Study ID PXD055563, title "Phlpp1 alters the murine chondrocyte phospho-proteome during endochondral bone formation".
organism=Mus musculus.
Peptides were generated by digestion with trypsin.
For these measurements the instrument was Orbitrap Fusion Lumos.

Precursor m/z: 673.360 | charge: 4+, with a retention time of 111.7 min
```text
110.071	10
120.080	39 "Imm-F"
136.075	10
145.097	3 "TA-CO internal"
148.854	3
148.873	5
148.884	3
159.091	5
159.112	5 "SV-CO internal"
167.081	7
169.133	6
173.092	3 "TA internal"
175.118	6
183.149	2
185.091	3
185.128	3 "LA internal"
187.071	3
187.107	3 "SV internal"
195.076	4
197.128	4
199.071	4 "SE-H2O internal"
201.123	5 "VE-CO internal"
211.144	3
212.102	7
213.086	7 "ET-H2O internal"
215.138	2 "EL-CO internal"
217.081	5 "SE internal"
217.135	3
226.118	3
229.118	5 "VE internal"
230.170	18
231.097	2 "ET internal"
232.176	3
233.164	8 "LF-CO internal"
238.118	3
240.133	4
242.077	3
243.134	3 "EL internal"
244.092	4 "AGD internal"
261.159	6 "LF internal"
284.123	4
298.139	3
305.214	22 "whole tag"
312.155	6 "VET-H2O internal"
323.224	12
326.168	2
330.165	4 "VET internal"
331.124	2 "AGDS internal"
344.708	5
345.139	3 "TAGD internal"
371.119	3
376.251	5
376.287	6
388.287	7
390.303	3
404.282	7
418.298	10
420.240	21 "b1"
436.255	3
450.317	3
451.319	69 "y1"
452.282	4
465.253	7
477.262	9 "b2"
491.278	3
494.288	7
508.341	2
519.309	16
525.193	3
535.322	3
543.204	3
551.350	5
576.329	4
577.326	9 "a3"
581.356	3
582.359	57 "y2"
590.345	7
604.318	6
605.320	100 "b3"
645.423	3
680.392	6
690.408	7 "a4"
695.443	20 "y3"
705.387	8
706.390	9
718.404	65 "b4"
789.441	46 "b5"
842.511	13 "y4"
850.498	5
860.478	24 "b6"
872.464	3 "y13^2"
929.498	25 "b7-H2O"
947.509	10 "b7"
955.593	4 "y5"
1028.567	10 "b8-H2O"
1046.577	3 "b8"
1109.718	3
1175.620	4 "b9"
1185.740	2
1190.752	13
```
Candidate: (+304.21)-N(+0.98)GQLAASVETAGDSELFLMK(+304.21)
Probability: 0.99
Mods: a TMTpro tag on the N-terminus, deamidation on N1 and a TMTpro tag on K20
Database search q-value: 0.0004
Protein match: Fascin (Fscn1, Q61553)
Organism: Mus musculus
Measured neutral mass: 2689.411 Da
Order not shown by the fragments: T10-E15